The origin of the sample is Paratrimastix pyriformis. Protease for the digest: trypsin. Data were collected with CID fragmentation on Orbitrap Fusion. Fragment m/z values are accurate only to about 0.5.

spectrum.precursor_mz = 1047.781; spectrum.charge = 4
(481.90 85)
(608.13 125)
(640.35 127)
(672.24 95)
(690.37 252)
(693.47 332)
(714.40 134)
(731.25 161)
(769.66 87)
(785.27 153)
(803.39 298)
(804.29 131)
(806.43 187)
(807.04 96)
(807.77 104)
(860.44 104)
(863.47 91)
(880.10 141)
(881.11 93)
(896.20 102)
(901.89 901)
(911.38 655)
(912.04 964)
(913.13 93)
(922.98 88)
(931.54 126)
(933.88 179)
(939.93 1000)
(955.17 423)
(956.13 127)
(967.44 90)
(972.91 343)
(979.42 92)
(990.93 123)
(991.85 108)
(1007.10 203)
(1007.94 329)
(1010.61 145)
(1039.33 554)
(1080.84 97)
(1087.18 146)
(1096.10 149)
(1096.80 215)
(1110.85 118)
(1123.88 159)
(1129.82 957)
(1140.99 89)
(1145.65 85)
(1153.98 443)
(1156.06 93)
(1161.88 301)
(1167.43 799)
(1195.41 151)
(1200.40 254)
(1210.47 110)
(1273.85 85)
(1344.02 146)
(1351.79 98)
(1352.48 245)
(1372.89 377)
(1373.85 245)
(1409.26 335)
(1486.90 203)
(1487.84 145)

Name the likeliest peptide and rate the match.
  TDC(+57.02)TLVIGANDIVNPDALDNPASPIANM(+15.99)PVIHAWEAK(+229.16), high

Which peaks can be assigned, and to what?
690.37 [b6] | 731.25 [y18+++] | 769.66 [y19+++] | 803.39 [b7] | 804.29 [b7 13C] | 860.44 [b8] | 901.89 [y23+++] | 931.54 [b9] | 939.93 [y24+++] | 955.17 [y15++] | 972.91 [y25+++] | 1010.61 [y26+++] | 1039.33 [y17++] | 1096.10 [y18++ or b21-H2O++] | 1140.99 [b22++] | 1153.98 [y19++] | 1167.43 [y31+++] | 1200.40 [y32+++] | 1210.47 [y20++] | 1273.85 [b12] | 1351.79 [y23++] | 1372.89 [b13 or b27-H2O++] | 1486.90 [b14] | 1487.84 [b14 13C]

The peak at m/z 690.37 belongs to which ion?
The signal at m/z 690.37 corresponds to b6, namely the first 6 residues (TDCTLV), charge 1+.

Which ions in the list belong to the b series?
b6, b7, b8, b9, b12, b14 and b22.

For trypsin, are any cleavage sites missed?
There are none.

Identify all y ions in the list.
y15, y17, y18, y19, y20, y23, y24, y25, y26, y31 and y32.